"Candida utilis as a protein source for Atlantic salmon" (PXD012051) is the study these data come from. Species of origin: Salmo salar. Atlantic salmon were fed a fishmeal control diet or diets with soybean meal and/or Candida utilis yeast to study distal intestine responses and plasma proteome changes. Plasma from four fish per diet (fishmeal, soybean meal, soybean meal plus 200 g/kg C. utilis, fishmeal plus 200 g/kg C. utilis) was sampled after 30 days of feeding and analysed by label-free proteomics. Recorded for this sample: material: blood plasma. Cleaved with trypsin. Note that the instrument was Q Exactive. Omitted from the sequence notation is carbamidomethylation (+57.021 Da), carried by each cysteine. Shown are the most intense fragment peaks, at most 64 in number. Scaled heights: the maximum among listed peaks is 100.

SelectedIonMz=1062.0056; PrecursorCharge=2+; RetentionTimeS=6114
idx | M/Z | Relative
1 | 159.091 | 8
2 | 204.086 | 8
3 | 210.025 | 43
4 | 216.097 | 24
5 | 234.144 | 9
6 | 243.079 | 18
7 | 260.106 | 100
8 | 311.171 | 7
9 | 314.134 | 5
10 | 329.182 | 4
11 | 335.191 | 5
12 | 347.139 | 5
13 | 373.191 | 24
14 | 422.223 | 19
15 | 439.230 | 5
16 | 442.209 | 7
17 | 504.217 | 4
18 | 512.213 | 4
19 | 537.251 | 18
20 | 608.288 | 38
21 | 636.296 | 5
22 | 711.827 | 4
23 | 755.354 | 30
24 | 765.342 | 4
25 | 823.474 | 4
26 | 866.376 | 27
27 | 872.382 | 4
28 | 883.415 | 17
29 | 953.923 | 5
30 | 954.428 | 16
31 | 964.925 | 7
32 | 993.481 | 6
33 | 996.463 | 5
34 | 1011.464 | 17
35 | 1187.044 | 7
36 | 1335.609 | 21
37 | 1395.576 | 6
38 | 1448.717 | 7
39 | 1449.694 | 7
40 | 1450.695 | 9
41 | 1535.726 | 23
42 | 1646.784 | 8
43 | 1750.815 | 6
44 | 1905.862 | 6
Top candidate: MQLSQSLD[-18.0106]NLQQFADSTSK 85%
Modifications: dehydration on D8; Formula: C89H143N25O33S; Precursor error: -1.6 ppm; Share of listed intensity explained: 68%; Cleavages seen: 12 of 18; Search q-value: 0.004
Peak identities: {"b2": 260.106, "y6": 608.288, "y7": 755.354, "y8-NH3": 866.376, "SQ internal": 216.097, "b3": 373.191, "y14": 1535.726, "y12": 1335.609, "y4": 422.223, "y5": 537.251, "b2-NH3": 243.079, "y9": 1011.464, "y8": 883.415, "y2": 234.144, "b4-H2O": 442.209, "QLS-H2O internal": 311.171, "y16": 1750.815, "y3": 335.191, "QLS internal": 329.182}